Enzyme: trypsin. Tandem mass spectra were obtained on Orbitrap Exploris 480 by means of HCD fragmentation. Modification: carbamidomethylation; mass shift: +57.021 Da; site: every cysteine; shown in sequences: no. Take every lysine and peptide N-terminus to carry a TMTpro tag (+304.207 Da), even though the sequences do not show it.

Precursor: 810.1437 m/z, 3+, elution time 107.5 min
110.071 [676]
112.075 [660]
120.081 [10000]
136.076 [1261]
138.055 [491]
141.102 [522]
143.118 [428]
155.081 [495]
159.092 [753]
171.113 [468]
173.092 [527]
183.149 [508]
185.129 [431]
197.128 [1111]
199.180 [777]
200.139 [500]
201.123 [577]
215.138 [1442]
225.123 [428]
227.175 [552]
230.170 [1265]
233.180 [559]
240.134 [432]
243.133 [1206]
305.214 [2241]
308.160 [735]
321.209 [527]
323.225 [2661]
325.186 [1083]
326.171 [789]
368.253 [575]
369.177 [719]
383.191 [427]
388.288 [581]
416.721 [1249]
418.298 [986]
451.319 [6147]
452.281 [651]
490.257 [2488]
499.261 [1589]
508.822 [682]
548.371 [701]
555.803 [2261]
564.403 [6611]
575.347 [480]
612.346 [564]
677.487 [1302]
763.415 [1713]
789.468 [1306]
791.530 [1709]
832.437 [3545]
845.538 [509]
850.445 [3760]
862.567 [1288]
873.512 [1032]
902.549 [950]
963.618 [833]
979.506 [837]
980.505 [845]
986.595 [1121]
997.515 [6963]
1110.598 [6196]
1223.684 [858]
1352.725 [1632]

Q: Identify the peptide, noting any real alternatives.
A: TELDSFLIEITANILK, probability 0.99

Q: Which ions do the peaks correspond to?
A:
- Imm-F, 120.08
- int(TA-H2O), 155.08
- int(TA), 173.09
- int(IT-H2O), 197.13
- int(LI-CO), 199.18
- int(IT), 215.14
- int(EL-H2O), 225.12
- int(LI), 227.18
- int(EL), 243.13
- whole tag, 305.21
- y1, 451.32
- y2, 564.40
- y3, 677.49
- b4, 763.42
- y4, 791.53
- b5-H2O, 832.44
- y5-NH3, 845.54
- b5, 850.45
- y5, 862.57
- y6, 963.62
- b6-H2O, 979.51
- b6-H2O iso1, 980.51
- b6, 997.52
- b7, 1110.60
- b8, 1223.68
- b9, 1352.73

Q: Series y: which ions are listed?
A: y1, y2, y3, y4, y5 and y6.

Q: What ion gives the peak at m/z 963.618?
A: Ion: y6. m/z: 963.618. Corresponds to the last 6 residues (TANILK), charge 1+.

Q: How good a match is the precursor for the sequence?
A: The calculated value is m/z 810.1447, and the resulting error is -1.2 ppm.